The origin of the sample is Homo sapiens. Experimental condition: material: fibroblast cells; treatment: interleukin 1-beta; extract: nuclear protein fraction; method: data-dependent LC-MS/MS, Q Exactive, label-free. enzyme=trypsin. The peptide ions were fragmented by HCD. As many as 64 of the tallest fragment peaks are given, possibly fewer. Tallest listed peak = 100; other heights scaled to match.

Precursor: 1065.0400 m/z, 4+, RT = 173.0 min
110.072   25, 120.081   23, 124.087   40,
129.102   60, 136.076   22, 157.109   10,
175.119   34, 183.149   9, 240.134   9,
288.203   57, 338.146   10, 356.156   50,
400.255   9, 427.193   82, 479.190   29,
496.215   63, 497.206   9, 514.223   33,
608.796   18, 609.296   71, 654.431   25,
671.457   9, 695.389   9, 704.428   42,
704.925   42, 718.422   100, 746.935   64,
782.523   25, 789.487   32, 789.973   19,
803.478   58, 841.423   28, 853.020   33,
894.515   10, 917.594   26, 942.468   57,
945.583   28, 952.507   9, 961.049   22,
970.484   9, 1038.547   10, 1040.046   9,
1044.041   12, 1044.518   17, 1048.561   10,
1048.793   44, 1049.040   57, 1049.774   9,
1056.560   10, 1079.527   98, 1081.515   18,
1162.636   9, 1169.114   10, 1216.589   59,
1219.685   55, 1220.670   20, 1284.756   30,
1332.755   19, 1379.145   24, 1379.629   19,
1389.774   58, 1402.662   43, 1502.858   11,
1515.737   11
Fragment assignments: y1 (175.119), y2 (288.203), y6 (841.423), y7 (942.468), y8 (1079.527), y9 (1216.589), y9++ (608.796), y10 (1402.662), y11 (1515.737), b6 (654.431), b7 (782.523), b8 (945.583), y1-H2O (157.109), a8 (917.594), H immonium (110.072), F immonium (120.081), Y immonium (136.076)
Matches:
1. RGILTLKYPMEHGIITNWDDMEKIWHHTFYNELR, 90%
Formula: C195H290N52O52S2; Precursor mass error: +5.2 ppm; Share of listed intensity explained: 30%; Bonds covered: 11 of 33; Residues the ladder does not order: R1-L6, P9-K23, F29-E32